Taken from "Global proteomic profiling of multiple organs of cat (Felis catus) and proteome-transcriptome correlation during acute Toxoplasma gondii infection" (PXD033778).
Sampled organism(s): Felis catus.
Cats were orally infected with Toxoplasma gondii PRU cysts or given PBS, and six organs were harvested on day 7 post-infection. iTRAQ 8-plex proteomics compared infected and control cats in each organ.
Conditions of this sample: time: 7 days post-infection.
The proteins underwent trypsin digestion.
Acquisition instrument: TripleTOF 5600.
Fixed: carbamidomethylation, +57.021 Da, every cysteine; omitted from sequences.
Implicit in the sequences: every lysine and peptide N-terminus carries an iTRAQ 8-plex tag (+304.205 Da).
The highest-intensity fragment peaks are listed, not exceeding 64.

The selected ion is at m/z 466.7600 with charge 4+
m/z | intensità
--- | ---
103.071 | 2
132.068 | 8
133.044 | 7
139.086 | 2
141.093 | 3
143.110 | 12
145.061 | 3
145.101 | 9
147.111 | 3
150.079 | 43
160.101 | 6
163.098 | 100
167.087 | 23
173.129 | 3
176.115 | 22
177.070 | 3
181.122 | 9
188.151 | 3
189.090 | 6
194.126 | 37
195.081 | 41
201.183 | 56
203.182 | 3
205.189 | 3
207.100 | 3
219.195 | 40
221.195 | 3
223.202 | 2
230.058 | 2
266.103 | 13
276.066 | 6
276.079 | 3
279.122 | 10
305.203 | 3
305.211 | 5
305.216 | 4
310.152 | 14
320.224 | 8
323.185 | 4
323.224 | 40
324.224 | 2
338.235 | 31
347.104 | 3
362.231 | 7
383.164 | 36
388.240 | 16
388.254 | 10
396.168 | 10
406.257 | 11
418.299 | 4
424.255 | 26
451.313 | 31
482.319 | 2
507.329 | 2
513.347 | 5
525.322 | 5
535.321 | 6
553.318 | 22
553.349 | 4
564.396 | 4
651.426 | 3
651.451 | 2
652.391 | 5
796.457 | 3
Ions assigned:
  305.21 whole tag
  406.26 b1
  451.31 y1
  553.32 b2
  564.40 y2
  651.43 y3
  652.39 b3
Candidate peptides:
#1 TFVSGACDASIK	0.90
Mods: only the fixed ones
Explained intensity: 10%
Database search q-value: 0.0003
Source protein: G protein subunit beta 2 (GNB2, A0ABI7WBD1)
Location: 219-230
Protein's organism: Felis catus
Neutral mass: 1863.011 Da
Order not shown by the fragments: S4-A9